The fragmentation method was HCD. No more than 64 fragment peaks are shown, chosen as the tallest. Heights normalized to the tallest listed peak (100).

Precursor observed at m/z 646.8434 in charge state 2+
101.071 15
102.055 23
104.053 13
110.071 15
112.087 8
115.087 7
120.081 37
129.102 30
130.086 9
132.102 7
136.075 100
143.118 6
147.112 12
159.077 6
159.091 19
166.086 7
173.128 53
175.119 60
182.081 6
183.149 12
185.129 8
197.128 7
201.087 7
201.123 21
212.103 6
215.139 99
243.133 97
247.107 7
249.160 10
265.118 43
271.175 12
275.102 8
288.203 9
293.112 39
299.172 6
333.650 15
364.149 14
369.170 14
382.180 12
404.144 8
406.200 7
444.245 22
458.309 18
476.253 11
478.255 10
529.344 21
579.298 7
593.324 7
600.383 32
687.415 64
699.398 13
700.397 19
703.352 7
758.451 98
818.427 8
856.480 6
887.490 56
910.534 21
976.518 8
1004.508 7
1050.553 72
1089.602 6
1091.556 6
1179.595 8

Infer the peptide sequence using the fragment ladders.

The 2+ precursor at m/z 646.8434 corresponds to a neutral mass of 1291.672 Da.

From a start of water plus a proton (19.018), the y ions read from the C-terminal end:
y1 175.119: +156.101 = R
y2 288.203: +113.084 = L/I
y4 458.309: +170.106 = a gap that may be A + V, or G + L/I (this step gives no order)
y5 529.344: +71.035 = A
y6 600.383: +71.039 = A
y7 687.415: +87.032 = S
y8 758.451: +71.036 = A
y9 887.490: +129.039 = E
y10 1050.553: +163.063 = Y
y11 1179.595: +129.042 = E
From the last y ion to the intact peptide (MH+): 113.08 = L/I

In the b series, reading runs from the N-terminus and begins at a proton (1.007):
b2 243.133: +242.126 = a gap that may be E + L/I, or K + N (this step gives no order)
b3 406.200: +163.067 = Y

From these steps alone: LEYEASAA{170.106}LR. Any L could be I.

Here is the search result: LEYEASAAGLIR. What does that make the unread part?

170.106 = GL (calculated 170.106)
Its calculated mass is 1291.677 Da, and the precursor gives 1291.672.

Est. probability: 99%
Annotation: 102.055 [immonium E] | 112.087 [immonium R-NH3] | 136.075 [immonium Y] | 159.077 [int. AS] | 175.119 [y1] | 201.087 [int. EA] | 215.139 [a2] | 243.133 [b2] | 265.118 [int. EY-CO] | 271.175 [y2-NH3] | 275.102 [int. EY-H2O] | 288.203 [y2] | 293.112 [int. EY] | 364.149 [int. YEA] | 406.200 [b3] | 444.245 [y9++] | 458.309 [y4] | 529.344 [y5] | 600.383 [y6] | 687.415 [y7] | 758.451 [y8] | 887.490 [y9] | 1050.553 [y10] | 1179.595 [y11]